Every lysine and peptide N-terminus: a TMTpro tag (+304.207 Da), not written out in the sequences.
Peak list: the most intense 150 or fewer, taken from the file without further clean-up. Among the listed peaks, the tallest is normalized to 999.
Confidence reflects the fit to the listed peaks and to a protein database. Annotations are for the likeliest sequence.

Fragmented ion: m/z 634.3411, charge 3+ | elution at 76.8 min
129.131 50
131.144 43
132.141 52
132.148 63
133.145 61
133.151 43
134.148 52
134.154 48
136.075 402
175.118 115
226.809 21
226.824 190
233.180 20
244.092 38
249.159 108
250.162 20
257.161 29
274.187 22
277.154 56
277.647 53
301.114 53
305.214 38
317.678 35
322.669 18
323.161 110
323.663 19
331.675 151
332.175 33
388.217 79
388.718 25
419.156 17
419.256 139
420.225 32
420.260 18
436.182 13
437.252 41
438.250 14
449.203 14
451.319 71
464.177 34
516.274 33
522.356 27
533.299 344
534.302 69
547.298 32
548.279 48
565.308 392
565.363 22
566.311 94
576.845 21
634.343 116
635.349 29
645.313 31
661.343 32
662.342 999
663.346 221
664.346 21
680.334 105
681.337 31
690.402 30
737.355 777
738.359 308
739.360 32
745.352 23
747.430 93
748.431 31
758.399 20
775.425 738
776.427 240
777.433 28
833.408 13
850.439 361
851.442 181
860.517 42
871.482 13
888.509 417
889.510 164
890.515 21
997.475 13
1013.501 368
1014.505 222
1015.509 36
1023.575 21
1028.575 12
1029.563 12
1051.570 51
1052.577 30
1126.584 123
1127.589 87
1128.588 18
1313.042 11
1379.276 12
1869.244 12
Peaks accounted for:
y1 +R	175.118
y2 +V	274.187
y3 +Y	437.252
y4 +Q	565.308
y5 +D	680.334
y6 +G	737.355
y7 +L	850.439
y8 +Y	1013.501
y9 +L	1126.584
b1 +N	419.256
b2 +N	533.299
b3 +E	662.342
b4 +L	775.425
b5 +L	888.509
b6 +Y	1051.570
y2-NH3	257.161
y3-NH3	420.225
y4-H2O	547.298
y4-NH3	548.279
y7-NH3	833.408
b2-NH3	516.274
b3-NH3	645.313
b4-NH3	758.399
b5-NH3	871.482
a4	747.430
a5	860.517
a6	1023.575
prec+++	634.343
internal NE	244.092
internal LY-CO	249.159
internal LY	277.154
internal GDQ	301.114
internal YLGD	449.203
internal GDQY	464.177
immonium Y	136.075
intact tag	305.214
reporter	129.131
reporter	131.144
reporter	132.141
reporter	132.148
reporter	133.145
reporter	133.151
reporter	134.148
reporter	134.154
internal LY-CO isotope	250.162
b1 isotope	420.260
b2 isotope	534.302
y4 isotope	566.311
b3 isotope	663.346
b3 2nd isotope	664.346
y5 isotope	681.337
y6 isotope	738.359
y6 2nd isotope	739.360
a4 isotope	748.431
b4 isotope	776.427
b4 2nd isotope	777.433
y7 isotope	851.442
b5 isotope	889.510
b5 2nd isotope	890.515
y8 isotope	1014.505
y8 2nd isotope	1015.509
b6 isotope	1052.577
y9 isotope	1127.589
y9 2nd isotope	1128.588
Candidates:
  NNELLYLGDQYVR, 99%
Molecular formula: C79[13C]7H134N20[15N]2O26
Mass error: -0.0 ppm
Matched intensity: 88%
Source protein: Uncharacterized protein (Bd0075, Q6MRK3)
Taxon: Bdellovibrio bacteriovorus

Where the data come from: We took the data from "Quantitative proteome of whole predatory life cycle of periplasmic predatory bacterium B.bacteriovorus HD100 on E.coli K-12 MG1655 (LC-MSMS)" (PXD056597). Material from Bdellovibrio bacteriovorus HD100 was analysed. The sample: strain: HD100 and K-12 MG1655; material: cell pellet; genotype: wild type; medium: Ca/HEPES buffer. Digested with trypsin. The instrument in this experiment was Orbitrap Fusion Lumos.